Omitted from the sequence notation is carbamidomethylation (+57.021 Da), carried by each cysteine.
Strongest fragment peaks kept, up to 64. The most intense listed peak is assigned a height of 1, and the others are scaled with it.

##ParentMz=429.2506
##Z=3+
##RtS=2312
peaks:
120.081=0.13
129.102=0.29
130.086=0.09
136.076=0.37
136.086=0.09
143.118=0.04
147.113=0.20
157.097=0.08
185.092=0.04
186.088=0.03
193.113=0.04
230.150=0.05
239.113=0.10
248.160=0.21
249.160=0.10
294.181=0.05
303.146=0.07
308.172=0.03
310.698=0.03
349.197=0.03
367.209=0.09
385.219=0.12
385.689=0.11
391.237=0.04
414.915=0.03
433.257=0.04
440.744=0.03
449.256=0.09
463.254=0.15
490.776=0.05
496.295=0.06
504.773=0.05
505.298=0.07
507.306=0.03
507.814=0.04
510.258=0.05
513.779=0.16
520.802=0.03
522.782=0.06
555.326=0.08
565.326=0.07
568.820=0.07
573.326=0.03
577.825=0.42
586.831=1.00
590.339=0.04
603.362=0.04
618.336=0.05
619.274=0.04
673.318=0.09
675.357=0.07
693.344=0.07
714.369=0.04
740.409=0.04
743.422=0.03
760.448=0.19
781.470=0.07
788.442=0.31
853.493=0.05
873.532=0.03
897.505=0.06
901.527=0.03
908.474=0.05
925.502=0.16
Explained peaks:
y1 147.11
y2 248.16
y3 385.22
y3(2+) 193.11
y5 555.33
y7 740.41
y8 853.49
y9(2+) 505.30
y10(2+) 586.83
b3 433.26
b5 603.36
b7 788.44
b8 901.53
y1-H2O 129.10
y1-NH3 130.09
y2-H2O 230.15
y3-H2O 367.21
y9-H2O(2+) 496.30
y10-H2O(2+) 577.83
a2 249.16
a7 760.45
a8 873.53
GQ internal 186.09
HT internal 239.11
GIH internal 308.17
imm Y 136.08
Peptide: IYRIGQGIHTK (very strong)
Calculated monoisotopic mass: 1284.7303 Da
Mass error: -0.2 ppm
Matched intensity: 63%
Cleavages seen: 10 of 10
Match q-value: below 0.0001
Protein match: 60S ribosomal protein L3 (LOC113506956, A0A7E5WYP5)
Location: 284-294

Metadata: Derived from Trichoplusia ni. The sample: strain: High Five cells; material: purified recombinant human UBR4/KCMF1/CALM1 complex with copurified insect proteins; extract: HisTrap affinity and size-exclusion purification. Digestion protease: trypsin. MS instrument: Orbitrap Exploris 480 | fragmentation: HCD.